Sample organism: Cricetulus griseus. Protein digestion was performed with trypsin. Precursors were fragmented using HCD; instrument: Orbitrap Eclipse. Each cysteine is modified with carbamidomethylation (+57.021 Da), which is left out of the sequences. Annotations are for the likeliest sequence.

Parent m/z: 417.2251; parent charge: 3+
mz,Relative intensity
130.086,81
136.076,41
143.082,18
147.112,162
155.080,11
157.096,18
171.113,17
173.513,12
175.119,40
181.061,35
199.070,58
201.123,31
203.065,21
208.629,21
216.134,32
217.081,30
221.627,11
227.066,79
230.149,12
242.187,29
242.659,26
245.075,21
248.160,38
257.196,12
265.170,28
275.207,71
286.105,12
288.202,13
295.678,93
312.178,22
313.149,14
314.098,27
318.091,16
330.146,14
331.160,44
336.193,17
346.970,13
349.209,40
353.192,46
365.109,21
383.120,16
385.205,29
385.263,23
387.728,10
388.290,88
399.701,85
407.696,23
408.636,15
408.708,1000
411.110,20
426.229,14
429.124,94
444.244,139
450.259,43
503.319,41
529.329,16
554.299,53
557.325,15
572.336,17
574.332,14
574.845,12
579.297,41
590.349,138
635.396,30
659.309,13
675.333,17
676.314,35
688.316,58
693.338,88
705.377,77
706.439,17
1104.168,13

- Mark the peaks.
  y1 +K at 147.112, y2 +T at 248.160, y3 +T at 349.209, y4 +T at 450.259, y5 +E at 579.297, y6 +N at 693.338, b2 +SK at 216.134, b3 +D at 331.160, b4 +I at 444.244, b5 +I at 557.325, b6²⁺ +N at 336.193, y1-NH3 at 130.086, y2-H2O at 230.149, y6-H2O at 675.333, y6-NH3 at 676.314, b3-H2O at 313.149, b4-H2O at 426.229

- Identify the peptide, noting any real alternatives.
  SKDIINETTTK
Confidence in the match: 0.99
Next best: nothing close